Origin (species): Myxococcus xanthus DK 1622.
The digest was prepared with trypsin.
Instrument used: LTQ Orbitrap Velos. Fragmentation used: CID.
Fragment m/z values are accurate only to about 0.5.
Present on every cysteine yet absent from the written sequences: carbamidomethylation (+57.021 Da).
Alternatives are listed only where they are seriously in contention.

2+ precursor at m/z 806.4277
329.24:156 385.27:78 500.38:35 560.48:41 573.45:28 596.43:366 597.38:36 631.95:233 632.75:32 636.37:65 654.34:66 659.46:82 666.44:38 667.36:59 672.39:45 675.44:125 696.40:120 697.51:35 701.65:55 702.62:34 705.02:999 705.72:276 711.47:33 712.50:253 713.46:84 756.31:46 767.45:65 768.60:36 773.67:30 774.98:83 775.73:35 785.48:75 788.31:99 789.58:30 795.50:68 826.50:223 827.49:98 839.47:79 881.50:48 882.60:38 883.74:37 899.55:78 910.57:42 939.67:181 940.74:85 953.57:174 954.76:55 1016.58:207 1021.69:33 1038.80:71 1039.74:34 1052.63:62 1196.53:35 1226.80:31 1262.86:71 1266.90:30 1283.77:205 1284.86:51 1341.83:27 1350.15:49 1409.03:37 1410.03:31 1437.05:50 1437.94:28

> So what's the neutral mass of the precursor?
Result 1610.841 Da; calc: (m/z − 1.00728) × 2.

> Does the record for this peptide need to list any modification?
No reportable modification.

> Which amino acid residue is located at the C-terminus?
R (arginine).

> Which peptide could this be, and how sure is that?
YVSPLVNGADPGLPGR
Probability correct: 98%

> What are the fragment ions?
329.24 y3
560.48 b5
596.43 y6
597.38 y6 M+1
631.95 y13(2+)
659.46 b6
675.44 y14(2+)
711.47 y7
839.47 y9
953.57 y10
954.76 y10 M+1
1016.58 b10
1052.63 y11
1262.86 y13
1283.77 b13
1284.86 b13 M+1

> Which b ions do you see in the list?
b5, b6, b10 and b13.

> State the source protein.
Pectinacetylesterase (MXAN_5485, Q1D145), residues 112 to 127.

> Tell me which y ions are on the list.
y3, y6, y7, y9, y10, y11, y13 and y14.

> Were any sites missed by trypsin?
Missed cleavages: none.